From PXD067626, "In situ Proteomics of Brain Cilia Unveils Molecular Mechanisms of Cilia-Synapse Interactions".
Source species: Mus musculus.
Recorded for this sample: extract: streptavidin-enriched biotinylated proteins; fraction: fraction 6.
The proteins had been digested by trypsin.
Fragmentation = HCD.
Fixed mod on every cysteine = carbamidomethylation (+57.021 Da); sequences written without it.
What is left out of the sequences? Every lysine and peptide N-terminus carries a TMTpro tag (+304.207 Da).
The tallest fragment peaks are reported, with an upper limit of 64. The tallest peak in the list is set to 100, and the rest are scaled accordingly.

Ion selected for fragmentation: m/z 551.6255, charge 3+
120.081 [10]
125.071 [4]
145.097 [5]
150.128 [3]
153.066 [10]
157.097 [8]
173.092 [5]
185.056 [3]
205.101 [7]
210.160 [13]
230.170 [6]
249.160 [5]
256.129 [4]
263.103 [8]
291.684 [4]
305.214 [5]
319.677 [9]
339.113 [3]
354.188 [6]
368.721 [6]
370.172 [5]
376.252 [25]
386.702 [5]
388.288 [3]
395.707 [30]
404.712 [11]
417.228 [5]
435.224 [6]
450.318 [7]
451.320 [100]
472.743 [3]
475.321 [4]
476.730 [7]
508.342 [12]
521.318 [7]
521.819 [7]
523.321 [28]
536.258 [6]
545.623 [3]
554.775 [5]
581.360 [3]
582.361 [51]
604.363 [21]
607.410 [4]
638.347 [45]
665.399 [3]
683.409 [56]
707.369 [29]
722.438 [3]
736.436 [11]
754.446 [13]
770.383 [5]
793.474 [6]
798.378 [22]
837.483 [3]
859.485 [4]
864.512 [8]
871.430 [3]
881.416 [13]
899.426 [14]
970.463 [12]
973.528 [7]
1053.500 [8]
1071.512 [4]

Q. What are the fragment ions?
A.
  451.320 y1
  683.409 y3
  582.361 y2
  638.347 b3
  523.321 b2
  376.252 b1
  798.378 b4
  899.426 b5
  881.416 b5-H2O
  754.446 y4
  970.463 b6
  736.436 y4-H2O
  120.081 immonium F
  263.103 internal-FD
  1053.500 b7-H2O
  368.721 y4-H2O^2
  145.097 internal-TA-CO
  173.092 internal-TA
  305.214 intact tag
  770.383 a4
  291.684 y2^2
  1071.512 b7
  665.399 y3-H2O
  545.623 prec-H2O^3
  837.483 y5-H2O
  871.430 a5

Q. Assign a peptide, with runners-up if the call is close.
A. AFDCTATMK
Estimated confidence: 0.99

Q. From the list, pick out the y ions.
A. y1, y2, y3 and y4.